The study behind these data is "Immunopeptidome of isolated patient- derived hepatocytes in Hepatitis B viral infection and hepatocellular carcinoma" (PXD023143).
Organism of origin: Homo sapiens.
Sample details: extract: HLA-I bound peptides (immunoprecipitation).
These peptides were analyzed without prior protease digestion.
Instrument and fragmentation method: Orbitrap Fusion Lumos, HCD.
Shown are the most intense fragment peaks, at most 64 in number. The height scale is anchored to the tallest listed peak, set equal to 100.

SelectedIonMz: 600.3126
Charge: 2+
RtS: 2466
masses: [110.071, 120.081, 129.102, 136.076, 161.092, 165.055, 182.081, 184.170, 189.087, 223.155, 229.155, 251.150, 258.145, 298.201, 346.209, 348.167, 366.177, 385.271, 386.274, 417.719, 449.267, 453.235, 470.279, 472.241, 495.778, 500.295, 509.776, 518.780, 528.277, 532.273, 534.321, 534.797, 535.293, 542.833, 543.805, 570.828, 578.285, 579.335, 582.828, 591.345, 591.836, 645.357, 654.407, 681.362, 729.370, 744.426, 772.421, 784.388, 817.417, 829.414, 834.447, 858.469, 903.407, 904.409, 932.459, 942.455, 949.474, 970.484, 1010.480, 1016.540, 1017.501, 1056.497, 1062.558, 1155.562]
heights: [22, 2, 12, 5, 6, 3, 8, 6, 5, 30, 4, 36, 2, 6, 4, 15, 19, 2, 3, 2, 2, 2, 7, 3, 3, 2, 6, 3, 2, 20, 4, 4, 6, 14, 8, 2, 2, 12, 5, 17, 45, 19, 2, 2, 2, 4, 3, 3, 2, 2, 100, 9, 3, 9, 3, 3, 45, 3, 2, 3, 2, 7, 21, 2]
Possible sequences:
1. HLDPSQRALY (prob. 99%)
Chemical formula: C53H82N16O16; Calculated mass: 1198.6095 Da; Backbone bonds with an ion: 6 of 9; Observed mass: 1198.611 Da
Annotation: {"immonium H": 110.071, "immonium Y": 136.076, "y1": 182.081, "a2": 223.155, "b2": 251.150, "b3-H2O": 348.167, "b3": 366.177, "b7++": 417.719, "b8++": 453.235, "b9++": 509.776, "y7-NH3": 817.417, "y7": 834.447, "y8": 949.474, "y9": 1062.558}